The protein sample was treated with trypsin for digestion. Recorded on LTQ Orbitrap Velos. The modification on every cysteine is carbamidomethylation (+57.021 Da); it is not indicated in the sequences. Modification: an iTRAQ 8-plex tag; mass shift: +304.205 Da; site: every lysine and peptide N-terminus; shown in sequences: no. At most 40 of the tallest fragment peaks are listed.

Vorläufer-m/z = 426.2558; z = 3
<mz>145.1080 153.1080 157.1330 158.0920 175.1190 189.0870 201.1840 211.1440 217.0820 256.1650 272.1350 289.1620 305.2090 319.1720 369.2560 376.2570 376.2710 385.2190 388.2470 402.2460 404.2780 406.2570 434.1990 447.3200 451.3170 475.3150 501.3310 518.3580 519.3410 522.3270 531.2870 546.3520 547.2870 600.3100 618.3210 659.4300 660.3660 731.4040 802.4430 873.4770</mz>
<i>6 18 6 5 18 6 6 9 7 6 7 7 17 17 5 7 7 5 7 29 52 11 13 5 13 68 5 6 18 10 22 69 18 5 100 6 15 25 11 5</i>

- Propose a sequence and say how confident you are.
  - VAALSELNR (0.99)

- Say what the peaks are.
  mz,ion
175.1190,y1
289.1620,y2
402.2460,y3
531.2870,y4
618.3210,y5
731.4040,y6
802.4430,y7
873.4770,y8
404.2780,b1
475.3150,b2
546.3520,b3
659.4300,b4
158.0920,y1-NH3
272.1350,y2-NH3
385.2190,y3-NH3
600.3100,y5-H2O
447.3200,a2
518.3580,a3
189.0870,internal SE-CO
217.0820,internal SE
256.1650,internal AAL

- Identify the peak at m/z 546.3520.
  The peak at m/z 546.3520 is the ion b3, which here means the first 3 residues (VAA), charge 1+.

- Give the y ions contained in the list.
  y1, y2, y3, y4, y5, y6, y7 and y8.

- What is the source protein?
  Transketolase (PTTT1_LOCUS46362, A0A8J9SVE5), residues 467 to 475 (not unique: other genes encoding it, 1).